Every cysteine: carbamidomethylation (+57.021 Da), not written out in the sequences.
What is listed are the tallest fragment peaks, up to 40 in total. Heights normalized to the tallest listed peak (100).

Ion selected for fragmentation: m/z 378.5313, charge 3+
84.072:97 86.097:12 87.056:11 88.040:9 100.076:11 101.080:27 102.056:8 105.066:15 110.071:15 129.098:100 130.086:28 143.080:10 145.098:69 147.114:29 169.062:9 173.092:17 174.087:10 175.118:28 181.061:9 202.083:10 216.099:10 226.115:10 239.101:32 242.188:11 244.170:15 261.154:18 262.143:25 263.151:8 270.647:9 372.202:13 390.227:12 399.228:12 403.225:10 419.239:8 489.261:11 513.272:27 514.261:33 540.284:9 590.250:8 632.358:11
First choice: TANSQELKDK, probability 99%
Modifications: none; Chemical formula: C46H80N14O19; Theoretical neutral mass: 1132.5724 Da; Precursor mass error: -0.3 ppm; Intensity explained: 30%; Bond coverage: 5 of 9; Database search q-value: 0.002; Source protein: Lysine--tRNA ligase (lysS, Q04LI2); Position in protein: 38-47; Order taken from the database: T1-A2, N3-Q5, E6-L7
Fragment annotation:
86.097 imm L/I
87.056 imm N
88.040 imm D
102.056 imm E
130.086 y_1-NH3
145.098 a_2
147.114 y_1
173.092 b_2
262.143 y_2
372.202 y_6-NH3++
390.227 y_3
632.358 y_5

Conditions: Species in the dataset: Streptococcus pneumoniae TIGR4 and Streptococcus pneumoniae D39. Sample details: strain: D39; genotype: wild type; material: cell lysate; extract: size-exclusion fractions 4-5, >10 kDa, SDS-PAGE band. The protease here was trypsin. Acquired on Q Exactive HF.